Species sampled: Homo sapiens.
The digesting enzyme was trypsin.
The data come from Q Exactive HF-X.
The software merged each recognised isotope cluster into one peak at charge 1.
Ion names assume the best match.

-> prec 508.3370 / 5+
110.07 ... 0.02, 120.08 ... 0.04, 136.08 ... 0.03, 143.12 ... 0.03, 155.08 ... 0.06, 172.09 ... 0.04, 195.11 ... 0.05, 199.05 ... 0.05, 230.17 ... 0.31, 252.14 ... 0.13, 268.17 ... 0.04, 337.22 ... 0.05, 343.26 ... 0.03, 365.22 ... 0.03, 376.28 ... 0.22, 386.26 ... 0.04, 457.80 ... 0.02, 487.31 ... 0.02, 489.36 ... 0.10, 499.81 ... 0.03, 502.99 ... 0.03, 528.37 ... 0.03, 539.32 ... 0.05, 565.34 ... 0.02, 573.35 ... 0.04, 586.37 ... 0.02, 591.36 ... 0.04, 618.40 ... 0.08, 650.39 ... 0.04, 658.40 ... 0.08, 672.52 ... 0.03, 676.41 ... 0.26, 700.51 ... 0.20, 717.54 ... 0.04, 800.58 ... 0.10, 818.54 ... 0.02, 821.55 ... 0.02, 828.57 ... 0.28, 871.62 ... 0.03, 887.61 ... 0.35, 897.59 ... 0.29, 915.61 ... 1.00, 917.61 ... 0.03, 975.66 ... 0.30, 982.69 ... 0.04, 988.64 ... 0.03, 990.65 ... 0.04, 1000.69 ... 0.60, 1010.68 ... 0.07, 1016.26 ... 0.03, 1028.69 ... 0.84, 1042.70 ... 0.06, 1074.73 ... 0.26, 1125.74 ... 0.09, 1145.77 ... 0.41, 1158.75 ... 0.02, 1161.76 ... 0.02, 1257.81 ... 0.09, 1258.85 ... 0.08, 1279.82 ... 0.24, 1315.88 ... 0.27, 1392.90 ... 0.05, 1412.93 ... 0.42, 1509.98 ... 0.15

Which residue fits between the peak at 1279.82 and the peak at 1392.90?
Observed difference: 113.08. Matching residue: leucine or isoleucine (L/I). Residue mass: 113.08.

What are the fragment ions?
376.28 (y1 +K(tmt)); 489.36 (y2 +L); 618.40 (y3 +E); 975.66 (y4 +K(tmt)); 1074.73 (y5 +V); 1145.77 (y6 +A); 1258.85 (y7 +L); 1315.88 (y8 +G); 1412.93 (y9 +P); 1509.98 (y10 +P); 343.26 (b1 +(tmt)-L); 700.51 (b2 +K(tmt)); 828.57 (b3 +Q); 915.61 (b4 +S); 1028.69 (b5 +L); 1125.74 (b6 +P); 1279.82 (b8 +PG); 1392.90 (b9 +L); 897.59 (b4-H2O); 1010.68 (b5-H2O); 672.52 (a2); 800.58 (a3); 887.61 (a4); 1000.69 (a5); 155.08 (int(PG)); 195.11 (int(PP)); 252.14 (int(PPG)); 268.17 (int(PGL)); 365.22 (int(LPPG)); 487.31 (int(K(tmt)E)); 528.37 (int(AVK(tmt))); 586.37 (int(VK(tmt)E)); 230.17 (whole tag)

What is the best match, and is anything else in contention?
(tmt)-LK(tmt)QSLPPGLAVK(tmt)ELK(tmt) 99%

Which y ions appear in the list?
y1, y2, y3, y4, y5, y6, y7, y8, y9 and y10.